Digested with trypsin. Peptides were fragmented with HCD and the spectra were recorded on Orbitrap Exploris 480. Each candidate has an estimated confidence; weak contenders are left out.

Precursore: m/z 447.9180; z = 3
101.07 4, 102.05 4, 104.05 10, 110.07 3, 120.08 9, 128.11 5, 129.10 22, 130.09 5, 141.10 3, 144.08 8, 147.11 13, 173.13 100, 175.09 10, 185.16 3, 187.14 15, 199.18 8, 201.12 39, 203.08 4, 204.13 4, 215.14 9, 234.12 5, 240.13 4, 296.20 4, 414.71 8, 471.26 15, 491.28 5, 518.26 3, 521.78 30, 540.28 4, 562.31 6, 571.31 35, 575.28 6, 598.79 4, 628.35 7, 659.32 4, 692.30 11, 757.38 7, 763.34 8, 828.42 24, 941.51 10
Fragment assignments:
102.05 imm E
110.07 imm H
129.10 y1-H2O
130.09 y1-NH3
147.11 y1
173.13 a2
187.14 int. TI-CO
201.12 b2
215.14 int. TI
414.71 y7++
471.26 y8++
491.28 y4
521.78 y9++
562.31 y10-H2O++
571.31 y10++
628.35 y5
757.38 y6
828.42 y7
941.51 y8
Proposed sequence: SLVTIAEHSKEK (0.99)
Modified residues: none
Chemical formula: C58H100N16O20
Calculated mass: 1340.7300 Da
Share of listed intensity explained: 75%
Backbone bonds with an ion: 8 of 11
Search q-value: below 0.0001
Residues the ladder does not order: S1-L2, S9-E11